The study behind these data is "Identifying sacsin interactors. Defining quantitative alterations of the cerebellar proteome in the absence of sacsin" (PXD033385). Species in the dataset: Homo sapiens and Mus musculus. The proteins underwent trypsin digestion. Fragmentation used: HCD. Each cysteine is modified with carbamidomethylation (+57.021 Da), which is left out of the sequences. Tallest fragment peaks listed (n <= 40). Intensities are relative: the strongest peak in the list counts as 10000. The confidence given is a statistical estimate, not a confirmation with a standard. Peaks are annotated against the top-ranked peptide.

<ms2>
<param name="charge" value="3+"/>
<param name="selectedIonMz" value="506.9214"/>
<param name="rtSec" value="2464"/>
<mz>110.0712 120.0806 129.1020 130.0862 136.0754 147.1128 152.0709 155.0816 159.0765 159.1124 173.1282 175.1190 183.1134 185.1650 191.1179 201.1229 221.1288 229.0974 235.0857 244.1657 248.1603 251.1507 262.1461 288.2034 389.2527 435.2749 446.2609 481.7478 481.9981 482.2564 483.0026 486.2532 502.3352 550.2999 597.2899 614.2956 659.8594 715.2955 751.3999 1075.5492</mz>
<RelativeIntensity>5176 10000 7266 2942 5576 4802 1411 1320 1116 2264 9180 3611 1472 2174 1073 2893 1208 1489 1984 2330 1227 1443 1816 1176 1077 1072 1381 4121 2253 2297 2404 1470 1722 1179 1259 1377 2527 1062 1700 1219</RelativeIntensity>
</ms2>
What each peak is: 175.1190 y1 +R | 550.2999 y4 +FID | 614.2956 y10++ | 110.0712 Imm-H | 120.0806 Imm-F | 136.0754 Imm-Y
Peptide: KYPAWDAHFIDR
Confidence in the match: 0.90
Elemental formula: C72H99N19O18
Precursor mass error: +0.5 ppm
Intensity explained: 26%
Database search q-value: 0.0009
Order taken from the database: K1-Y2, P3-H8, F9-D11